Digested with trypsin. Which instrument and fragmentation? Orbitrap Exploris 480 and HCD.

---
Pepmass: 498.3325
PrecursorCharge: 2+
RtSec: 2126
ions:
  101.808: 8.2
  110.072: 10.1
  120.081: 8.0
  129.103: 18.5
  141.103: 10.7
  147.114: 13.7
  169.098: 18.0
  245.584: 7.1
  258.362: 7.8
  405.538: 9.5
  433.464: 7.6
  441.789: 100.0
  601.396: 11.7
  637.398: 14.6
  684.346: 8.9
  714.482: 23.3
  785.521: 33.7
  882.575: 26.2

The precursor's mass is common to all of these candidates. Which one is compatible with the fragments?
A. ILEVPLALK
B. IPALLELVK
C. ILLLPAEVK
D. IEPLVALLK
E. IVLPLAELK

Candidate B: IPALLELVK. The b and y ion matches total 3 for A, 7 for B, 3 for C, 3 for D and 3 for E.

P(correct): 0.99
Identified fragments: 129.103 [y1-H2O+]; 141.103 [int PA-CO]; 147.114 [y1+]; 169.098 [int PA]; 441.789 [y8++]; 601.396 [y5+]; 637.398 [b6+]; 714.482 [y6+]; 785.521 [y7+]; 882.575 [y8+]